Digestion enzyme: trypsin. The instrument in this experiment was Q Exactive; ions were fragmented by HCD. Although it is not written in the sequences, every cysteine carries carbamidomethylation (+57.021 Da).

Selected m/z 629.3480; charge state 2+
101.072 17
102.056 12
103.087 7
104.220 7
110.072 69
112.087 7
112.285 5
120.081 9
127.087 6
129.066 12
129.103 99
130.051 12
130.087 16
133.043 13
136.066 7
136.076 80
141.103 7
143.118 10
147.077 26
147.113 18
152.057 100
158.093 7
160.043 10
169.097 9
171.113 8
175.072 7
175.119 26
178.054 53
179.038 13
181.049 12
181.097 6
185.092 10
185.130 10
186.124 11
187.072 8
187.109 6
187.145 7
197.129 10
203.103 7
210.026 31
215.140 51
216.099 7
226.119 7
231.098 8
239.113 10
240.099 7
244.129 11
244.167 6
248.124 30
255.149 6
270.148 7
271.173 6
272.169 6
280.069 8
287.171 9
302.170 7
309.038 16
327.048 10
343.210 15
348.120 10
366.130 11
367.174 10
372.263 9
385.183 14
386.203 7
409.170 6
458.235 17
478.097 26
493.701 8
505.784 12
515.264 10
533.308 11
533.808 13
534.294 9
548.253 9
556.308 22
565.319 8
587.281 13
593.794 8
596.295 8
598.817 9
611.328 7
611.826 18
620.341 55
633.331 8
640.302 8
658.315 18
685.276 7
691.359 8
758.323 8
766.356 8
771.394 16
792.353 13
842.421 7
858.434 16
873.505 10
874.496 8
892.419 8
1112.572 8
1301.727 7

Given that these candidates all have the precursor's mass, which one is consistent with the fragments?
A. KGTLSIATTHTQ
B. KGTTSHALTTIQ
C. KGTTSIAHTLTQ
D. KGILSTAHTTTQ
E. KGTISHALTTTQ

Answer A: KGTLSIATTHTQ. Matched fragment ions of the b and y series: 13 for A, 4 for B, 6 for C, 7 for D and 9 for E.

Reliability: very strong
Fragment matches:
110.072,imm H
620.341,precursor-H2O^2
248.124,y2
147.077,y1
556.308,b11^2
658.315,y6
101.072,imm Q
771.394,y7
858.434,y8
385.183,y3
587.281,y5
130.051,y1-NH3
129.066,y1-H2O
505.784,b10^2
186.124,b2
873.505,b9
367.174,y3-H2O
287.171,b3
169.097,b2-NH3
231.098,y2-NH3
1112.572,y11-NH3
640.302,y6-H2O
302.170,internal TLS
270.148,b3-NH3
386.203,y7^2